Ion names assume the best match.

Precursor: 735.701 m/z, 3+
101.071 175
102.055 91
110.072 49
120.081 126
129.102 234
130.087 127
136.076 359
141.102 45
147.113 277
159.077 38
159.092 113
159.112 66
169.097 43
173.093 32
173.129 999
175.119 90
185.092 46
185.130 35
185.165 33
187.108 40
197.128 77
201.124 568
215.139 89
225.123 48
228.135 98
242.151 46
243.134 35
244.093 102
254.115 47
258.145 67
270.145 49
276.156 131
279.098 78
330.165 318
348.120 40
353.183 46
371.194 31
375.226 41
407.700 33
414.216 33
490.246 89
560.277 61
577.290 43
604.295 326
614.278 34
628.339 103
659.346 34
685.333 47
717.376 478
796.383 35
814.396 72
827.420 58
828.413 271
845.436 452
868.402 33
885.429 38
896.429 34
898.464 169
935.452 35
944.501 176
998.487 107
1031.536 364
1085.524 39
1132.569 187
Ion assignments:
- 101.071: imm Q
- 102.055: imm E
- 129.102: y_1-18
- 130.087: y_1-17
- 147.113: y_1
- 159.077: AS internal
- 159.112: SV-28 internal
- 169.097: SV-18 internal
- 173.129: a_2
- 187.108: SV internal
- 201.124: b_2
- 215.139: EL-28 internal
- 225.123: EL-18 internal
- 228.135: VQ internal
- 242.151: LQ internal
- 243.134: EL internal
- 244.093: NE internal
- 258.145: y_2-18
- 276.156: y_2
- 330.165: b_3
- 353.183: ELQ-18 internal
- 371.194: ELQ internal
- 375.226: y_3
- 414.216: y_7-18^2
- 490.246: y_4
- 604.295: y_5
- 717.376: y_6
- 796.383: b_7-18
- 814.396: b_7
- 827.420: y_7-18
- 828.413: y_7-17
- 845.436: y_7
- 868.402: b_8-17
- 885.429: b_8
- 944.501: y_8
- 1031.536: y_9
- 1132.569: y_10
Shortlist: {"TVELQNEASTTSVQLNDVEK": "almost certain, 99%"}
Modified residues: none; Chemical formula: C91H153N25O38; Backbone bonds with an ion: 14 of 19; Species: Trypanosoma brucei; Neutral mass: 2204.081 Da

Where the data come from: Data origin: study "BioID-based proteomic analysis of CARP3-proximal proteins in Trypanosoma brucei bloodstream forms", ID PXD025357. The sample comes from Trypanosoma brucei. The digest was prepared with trypsin. Instrument: Q Exactive. Multiply charged fragments may be listed at their singly charged m/z, since the data were charge-deconvoluted.